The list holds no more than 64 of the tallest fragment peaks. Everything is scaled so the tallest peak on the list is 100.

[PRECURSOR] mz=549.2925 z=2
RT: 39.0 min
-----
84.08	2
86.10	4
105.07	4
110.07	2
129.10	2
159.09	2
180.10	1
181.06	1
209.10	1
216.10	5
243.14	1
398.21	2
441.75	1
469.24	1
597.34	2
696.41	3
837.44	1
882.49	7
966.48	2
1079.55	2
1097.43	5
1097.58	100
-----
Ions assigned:
immonium K-NH3: 84.08
immonium L/I: 86.10
immonium H: 110.07
immonium W: 159.09
b2+: 216.10
y2-H2O+: 243.14
y3+: 398.21
y7++: 441.75
y4+: 469.24
y5+: 597.34
y6+: 696.41
b7+: 837.44
y7+: 882.49
b8+: 966.48
precursor+: 1097.58
Top hit: SQWVKAHEL
Est. probability: 99%
PTMs: none
Chemical formula: C50H76N14O14
Calculated monoisotopic mass: 1096.5665 Da
Precursor error: +3.6 ppm
Matched intensity: 89%
Cleavages seen: 7 of 8
Measured neutral mass: 1096.570 Da
Order not fixed by the main ion series: S1-Q2

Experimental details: Sample organism: Homo sapiens. The peptides went into the measurement without being digested by a protease. Data acquired on Orbitrap Fusion.